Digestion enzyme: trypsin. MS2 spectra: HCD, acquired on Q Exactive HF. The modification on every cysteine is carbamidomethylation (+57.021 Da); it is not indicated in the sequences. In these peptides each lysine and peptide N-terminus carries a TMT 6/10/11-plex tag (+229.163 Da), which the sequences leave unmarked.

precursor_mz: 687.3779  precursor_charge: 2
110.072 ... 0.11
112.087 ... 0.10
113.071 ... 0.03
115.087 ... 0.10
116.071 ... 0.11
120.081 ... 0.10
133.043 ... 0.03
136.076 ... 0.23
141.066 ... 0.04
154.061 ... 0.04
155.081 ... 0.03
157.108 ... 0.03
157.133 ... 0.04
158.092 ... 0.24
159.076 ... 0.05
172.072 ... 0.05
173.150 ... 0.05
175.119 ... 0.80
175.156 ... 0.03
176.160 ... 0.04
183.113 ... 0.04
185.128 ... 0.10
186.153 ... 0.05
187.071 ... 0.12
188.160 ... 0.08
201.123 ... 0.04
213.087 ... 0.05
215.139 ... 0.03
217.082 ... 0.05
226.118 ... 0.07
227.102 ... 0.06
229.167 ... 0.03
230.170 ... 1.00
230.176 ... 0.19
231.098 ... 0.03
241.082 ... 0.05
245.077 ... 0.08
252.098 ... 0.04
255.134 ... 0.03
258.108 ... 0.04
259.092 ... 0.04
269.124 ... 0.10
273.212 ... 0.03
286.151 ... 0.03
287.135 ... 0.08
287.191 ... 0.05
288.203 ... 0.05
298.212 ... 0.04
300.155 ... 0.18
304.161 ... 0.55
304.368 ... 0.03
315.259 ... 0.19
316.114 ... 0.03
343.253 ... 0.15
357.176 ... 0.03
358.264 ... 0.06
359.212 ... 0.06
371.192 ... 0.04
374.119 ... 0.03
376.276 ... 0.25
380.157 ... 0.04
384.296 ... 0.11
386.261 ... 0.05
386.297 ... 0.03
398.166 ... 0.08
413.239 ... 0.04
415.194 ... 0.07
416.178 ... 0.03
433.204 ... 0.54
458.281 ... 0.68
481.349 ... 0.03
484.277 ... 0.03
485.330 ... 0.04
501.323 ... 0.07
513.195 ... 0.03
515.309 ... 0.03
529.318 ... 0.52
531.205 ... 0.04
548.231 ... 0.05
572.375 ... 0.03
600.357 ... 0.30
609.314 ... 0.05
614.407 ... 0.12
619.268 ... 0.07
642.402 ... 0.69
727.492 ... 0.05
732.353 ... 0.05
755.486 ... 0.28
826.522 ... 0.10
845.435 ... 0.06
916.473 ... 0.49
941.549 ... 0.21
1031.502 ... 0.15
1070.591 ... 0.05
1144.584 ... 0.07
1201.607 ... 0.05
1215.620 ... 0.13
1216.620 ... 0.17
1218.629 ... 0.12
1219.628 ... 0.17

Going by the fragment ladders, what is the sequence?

The uncharged mass of the precursor at m/z 687.3779 (2+) is 1372.741 Da.

Take water plus a proton (19.018) as the start and read the y series from the C-terminus:
y1 175.119: +156.101 = R
y2 304.161: +129.042 = E
y3 433.204: +129.043 = E
y4 548.231: +115.027 = D
y5 619.268: +71.037 = A
y6 732.353: +113.085 = L/I
y7 845.435: +113.082 = L/I
y8 916.473: +71.038 = A
y9 1031.502: +115.029 = D
What remains between the final y ion and the whole peptide (MH+)? 342.25 = L/I with the terminal +229.16

Reading from the N-terminal end, the b series starts at a proton (1.007):
b1 343.253: +342.246 = L/I with the terminal +229.16
b2 458.281: +115.028 = D
b3 529.318: +71.037 = A
b4 642.402: +113.084 = L/I
b5 755.486: +113.084 = L/I
b6 826.522: +71.036 = A
b7 941.549: +115.027 = D
b8 1070.591: +129.042 = E
From the end of the b ladder to the whole peptide (MH+, less water): 285.15 = tentatively E + R, or V + W, order unknown

So the match is LDALLADEER, and its mass works out to 1372.740 Da. The masses do not tell L from I, so that choice is not read from the ladders.

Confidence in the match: almost certain
Peak annotations: 230.170: cleaved tag, 175.119: y1, 642.402: b4, 458.281: b2, 304.161: y2, 433.204: y3, 529.318: b3, 916.473: y8, 755.486: b5, 158.092: y1-NH3, 941.549: b7, 315.259: a1, 300.155: int DAL, 1031.502: y9, 343.253: b1, 187.071: int DA, 614.407: a4, 112.087: immonium R-NH3, 826.522: b6, 185.128: int AL, 245.077: int DE, 287.135: y2-NH3, 415.194: y3-H2O, 501.323: a3, 619.268: y5, 845.435: y7, 732.353: y6, 1070.591: b8, 159.076: int DA-CO, 727.492: a5, 217.082: int DE-CO, 241.082: int EE-H2O, 548.231: y4, 259.092: int EE, 531.205: y4-NH3, 413.239: int DALL, 157.133: int AL-CO, 298.212: int ALL, 286.151: y2-H2O, 231.098: int EE-CO, 157.108: y1-H2O, 374.119: int DEE, 316.114: int ADE, 416.178: y3-NH3